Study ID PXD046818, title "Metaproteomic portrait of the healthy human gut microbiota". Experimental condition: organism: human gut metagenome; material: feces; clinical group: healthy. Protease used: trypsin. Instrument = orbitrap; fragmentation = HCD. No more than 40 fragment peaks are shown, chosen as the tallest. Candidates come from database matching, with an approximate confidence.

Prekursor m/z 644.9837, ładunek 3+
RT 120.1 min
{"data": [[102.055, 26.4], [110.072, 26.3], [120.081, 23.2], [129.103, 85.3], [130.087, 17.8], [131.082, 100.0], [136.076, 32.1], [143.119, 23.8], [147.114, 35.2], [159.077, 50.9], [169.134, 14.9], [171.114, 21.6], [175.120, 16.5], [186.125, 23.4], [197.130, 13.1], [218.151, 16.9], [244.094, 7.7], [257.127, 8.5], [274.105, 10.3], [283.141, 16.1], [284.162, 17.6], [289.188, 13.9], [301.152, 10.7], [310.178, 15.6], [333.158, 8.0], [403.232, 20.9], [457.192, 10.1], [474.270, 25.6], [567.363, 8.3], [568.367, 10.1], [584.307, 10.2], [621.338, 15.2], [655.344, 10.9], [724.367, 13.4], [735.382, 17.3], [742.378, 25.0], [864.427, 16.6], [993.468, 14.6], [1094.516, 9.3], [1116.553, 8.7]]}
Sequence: SADGKPVSPTEENFANAAK (99%)
Chemical formula: C82H129N23O31 | Monoisotopic mass: 1931.9225 Da | Precursor mass error: +3.5 ppm | Backbone bonds with an ion: 14 of 18 | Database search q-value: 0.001 | Observed mass: 1931.929 Da | Peptide ends: one end was not made by the enzyme | Order taken from the database: S1-A2, G4-V7
Fragment matches: 102.055 = immonium E, 120.081 = immonium F, 129.103 = y1-H2O, 130.087 = y1-NH3, 131.082 = a2, 147.114 = y1, 159.077 = b2, 169.134 = int(PV-CO), 186.125 = int(GK), 197.130 = int(PV), 218.151 = y2, 244.094 = int(EN), 257.127 = int(ANA), 274.105 = b3, 284.162 = int(PVS), 289.188 = y3, 301.152 = int(DGK), 333.158 = int(NFA), 403.232 = y4, 457.192 = int(PTEE), 474.270 = y5, 621.338 = y6, 655.344 = b7, 724.367 = b8-H2O, 735.382 = y7, 742.378 = b8, 864.427 = y8, 993.468 = y9, 1094.516 = y10